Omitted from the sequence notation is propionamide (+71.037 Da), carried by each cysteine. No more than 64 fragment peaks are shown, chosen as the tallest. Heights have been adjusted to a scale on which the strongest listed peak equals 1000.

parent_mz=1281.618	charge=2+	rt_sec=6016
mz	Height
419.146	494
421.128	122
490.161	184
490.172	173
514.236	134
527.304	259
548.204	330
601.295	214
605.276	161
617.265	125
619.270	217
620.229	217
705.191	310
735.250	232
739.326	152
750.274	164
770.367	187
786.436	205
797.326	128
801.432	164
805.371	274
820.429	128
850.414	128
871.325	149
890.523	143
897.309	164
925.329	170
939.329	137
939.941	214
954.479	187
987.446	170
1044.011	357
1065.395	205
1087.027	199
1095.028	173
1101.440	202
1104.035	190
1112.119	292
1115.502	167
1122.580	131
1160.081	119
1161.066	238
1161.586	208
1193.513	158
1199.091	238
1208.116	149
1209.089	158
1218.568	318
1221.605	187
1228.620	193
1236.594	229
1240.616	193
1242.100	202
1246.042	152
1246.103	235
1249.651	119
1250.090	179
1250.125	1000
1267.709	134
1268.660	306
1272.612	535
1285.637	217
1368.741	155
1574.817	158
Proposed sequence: M[Oxidation]PCAEDYLSVVLNQLCVLHEK
Match probability: 60%
Ion assignments: precursor-H2O++ = 1272.612, b3 = 419.146, y20-H2O++ = 1199.091, b4 = 490.172, b7 = 897.309, y20++ = 1208.116, y10-H2O = 1249.651

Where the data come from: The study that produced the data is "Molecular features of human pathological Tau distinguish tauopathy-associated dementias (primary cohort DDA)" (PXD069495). This one is from Homo sapiens. Conditions of this sample: material: cerebral cortex; clinical group: chronic traumatic encephalopathy; extract: sarkosyl-insoluble fraction. The digestion used trypsin. Recorded on timsTOF Pro.